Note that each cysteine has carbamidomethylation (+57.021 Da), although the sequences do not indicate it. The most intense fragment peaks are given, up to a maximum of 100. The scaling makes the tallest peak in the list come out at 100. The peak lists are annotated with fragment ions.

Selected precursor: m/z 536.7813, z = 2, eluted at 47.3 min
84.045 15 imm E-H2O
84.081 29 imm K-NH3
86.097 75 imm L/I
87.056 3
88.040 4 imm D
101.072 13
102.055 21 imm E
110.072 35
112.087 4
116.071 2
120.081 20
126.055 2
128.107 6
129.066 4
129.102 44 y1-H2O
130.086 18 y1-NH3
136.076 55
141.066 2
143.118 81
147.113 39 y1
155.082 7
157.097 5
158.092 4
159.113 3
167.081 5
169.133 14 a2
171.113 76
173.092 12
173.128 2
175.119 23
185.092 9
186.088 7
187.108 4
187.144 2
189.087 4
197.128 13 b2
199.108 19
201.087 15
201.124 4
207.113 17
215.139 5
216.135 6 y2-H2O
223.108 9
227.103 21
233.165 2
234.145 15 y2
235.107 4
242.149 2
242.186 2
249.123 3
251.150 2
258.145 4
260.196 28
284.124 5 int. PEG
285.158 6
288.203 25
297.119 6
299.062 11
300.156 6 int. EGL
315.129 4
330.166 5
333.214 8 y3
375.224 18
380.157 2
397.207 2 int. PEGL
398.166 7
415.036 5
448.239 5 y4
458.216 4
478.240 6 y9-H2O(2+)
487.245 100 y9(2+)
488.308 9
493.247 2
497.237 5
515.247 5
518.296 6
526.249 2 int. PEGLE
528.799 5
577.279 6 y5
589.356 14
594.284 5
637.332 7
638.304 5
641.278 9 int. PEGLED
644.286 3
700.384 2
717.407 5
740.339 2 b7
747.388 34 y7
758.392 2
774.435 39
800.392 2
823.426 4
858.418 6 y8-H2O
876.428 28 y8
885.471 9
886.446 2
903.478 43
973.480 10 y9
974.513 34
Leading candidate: VPEGLEDVSK
Probability correct: 99%
Modifications: none
Formula: C46H77N11O18
Monoisotopic mass: 1071.5448 Da
Error: +3.0 ppm
Matched intensity: 39%
Cleavages seen: 8 of 9
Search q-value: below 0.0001
Protein: Dipeptidase 1 (DPEP1, P16444)
Position in protein: 311-320
Organism: Homo sapiens
Precursor neutral mass: 1071.548 Da
Order taken from the database: G4-L5

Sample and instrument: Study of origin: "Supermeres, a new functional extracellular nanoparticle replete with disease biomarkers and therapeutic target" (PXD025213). Sample from Homo sapiens. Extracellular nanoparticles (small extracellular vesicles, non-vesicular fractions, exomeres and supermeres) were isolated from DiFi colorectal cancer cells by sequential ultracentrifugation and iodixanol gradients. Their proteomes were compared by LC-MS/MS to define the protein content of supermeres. Proteolysis was carried out with trypsin. The spectra come from Q Exactive Plus, and fragmentation was by HCD.